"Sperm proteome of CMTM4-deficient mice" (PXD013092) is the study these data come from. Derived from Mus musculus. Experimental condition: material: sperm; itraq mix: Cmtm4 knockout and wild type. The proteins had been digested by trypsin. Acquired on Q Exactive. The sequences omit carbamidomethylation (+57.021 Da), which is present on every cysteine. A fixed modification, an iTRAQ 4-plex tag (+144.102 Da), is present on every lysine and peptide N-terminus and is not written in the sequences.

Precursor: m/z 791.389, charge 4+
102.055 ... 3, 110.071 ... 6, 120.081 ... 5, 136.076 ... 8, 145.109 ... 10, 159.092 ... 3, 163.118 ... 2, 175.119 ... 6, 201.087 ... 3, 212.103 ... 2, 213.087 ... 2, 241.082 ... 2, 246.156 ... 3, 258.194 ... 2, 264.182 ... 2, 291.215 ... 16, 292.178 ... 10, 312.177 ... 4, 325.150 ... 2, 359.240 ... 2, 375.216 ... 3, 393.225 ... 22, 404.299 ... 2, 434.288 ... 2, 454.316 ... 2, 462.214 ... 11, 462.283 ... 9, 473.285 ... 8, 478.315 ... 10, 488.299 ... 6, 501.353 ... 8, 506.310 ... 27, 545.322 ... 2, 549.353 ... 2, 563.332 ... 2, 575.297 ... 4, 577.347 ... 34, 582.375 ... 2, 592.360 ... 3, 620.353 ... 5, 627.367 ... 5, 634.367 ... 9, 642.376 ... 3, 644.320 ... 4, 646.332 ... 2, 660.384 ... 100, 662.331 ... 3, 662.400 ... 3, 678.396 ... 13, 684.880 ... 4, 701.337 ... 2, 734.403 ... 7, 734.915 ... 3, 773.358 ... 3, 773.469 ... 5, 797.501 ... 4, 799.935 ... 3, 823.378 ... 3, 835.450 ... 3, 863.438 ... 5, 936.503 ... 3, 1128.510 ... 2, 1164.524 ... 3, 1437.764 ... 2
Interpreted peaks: [(291.215, "y1 +K"), (404.299, "y2 +L"), (501.353, "y3 +P"), (797.501, "y6 +PAQ"), (627.367, "y9^2 +NWR"), (684.880, "y10^2 +D"), (799.935, "y12^2 +MV"), (835.450, "y13^2 +A"), (246.156, "b1 +T"), (359.240, "b2 +L"), (473.285, "b3 +N"), (620.353, "b4 +F"), (734.403, "b5 +N"), (863.438, "b6 +E"), (1164.524, "b9 +EGD"), (592.360, "a4"), (102.055, "Imm-E"), (120.081, "Imm-F"), (159.092, "Imm-W"), (145.109, "tag ion")]
Peptide: TLNFNEEGDAEEAMVDNWRPAQPLK
Estimated probability: 99%
Modifications: only the fixed ones; Calculated monoisotopic mass: 3161.5331 Da; Matched intensity: 22%; Backbone bonds with an ion: 15 of 24; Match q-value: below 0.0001; Taxon: Mus musculus; Measured neutral mass: 3161.527 Da